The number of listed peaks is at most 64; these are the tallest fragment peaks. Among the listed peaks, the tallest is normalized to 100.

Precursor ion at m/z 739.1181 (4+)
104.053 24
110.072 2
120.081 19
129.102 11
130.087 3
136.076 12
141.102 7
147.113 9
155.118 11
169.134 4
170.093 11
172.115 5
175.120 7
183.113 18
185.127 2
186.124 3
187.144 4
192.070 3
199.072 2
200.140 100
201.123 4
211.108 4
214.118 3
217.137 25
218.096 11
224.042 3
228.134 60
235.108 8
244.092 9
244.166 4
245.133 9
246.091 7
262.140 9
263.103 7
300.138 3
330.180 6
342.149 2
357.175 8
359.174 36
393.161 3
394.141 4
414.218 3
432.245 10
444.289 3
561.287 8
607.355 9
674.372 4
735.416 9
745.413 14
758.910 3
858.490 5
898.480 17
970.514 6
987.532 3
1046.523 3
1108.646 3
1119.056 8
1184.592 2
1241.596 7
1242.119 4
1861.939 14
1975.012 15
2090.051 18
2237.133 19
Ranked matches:
#1 NLMLNMFDIDTEGKTDKEIALEGIDK, 99%
Mods: none
Elemental formula: C127H209N31O45S2
Precursor error: -0.9 ppm
Explained intensity: 74%
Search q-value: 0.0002
Protein match: Probable NADH-dependent butanol dehydrogenase 2 (yugK, O05240)
Taxon: Bacillus subtilis
Residues the ladder does not order: N1-L2, D10-E12, G13-K17, G23-I24
Peak annotations:
m/z 147.113: y(1)
m/z 262.140: y(2)
m/z 432.245: y(4)
m/z 561.287: y(5)
m/z 674.372: y(6)
m/z 745.413: y(7)
m/z 858.490: y(8)
m/z 987.532: y(9)
m/z 758.910: y(14)++
m/z 1861.939: y(17)
m/z 1975.012: y(18)
m/z 2090.051: y(19)
m/z 2237.133: y(20)
m/z 1119.056: y(20)++
m/z 1184.592: y(21)++
m/z 1241.596: y(22)++
m/z 228.134: b(2)
m/z 359.174: b(3)
m/z 129.102: y(1)-H2O
m/z 130.087: y(1)-NH3
m/z 970.514: y(9)-NH3
m/z 211.108: b(2)-NH3
m/z 342.149: b(3)-NH3
m/z 200.140: a(2)
m/z 185.127: IA internal
m/z 186.124: GK internal
m/z 217.137: LM-CO internal
m/z 218.096: NM-CO internal
m/z 235.108: FD-CO internal
m/z 245.133: LM internal
m/z 246.091: NM internal
m/z 263.103: FD internal
m/z 393.161: NMF internal
m/z 394.141: MFD internal
m/z 104.053: imm M
m/z 120.081: imm F

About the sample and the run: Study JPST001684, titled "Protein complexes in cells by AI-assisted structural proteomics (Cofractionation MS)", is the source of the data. Sample organism: Bacillus subtilis subsp. subtilis str. 168. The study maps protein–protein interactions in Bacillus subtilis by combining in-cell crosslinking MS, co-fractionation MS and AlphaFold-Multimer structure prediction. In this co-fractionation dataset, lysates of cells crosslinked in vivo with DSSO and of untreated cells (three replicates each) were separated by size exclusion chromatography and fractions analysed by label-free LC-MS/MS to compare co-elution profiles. The sample: strain: 168. The proteins underwent trypsin digestion. Acquisition was done on Q Exactive.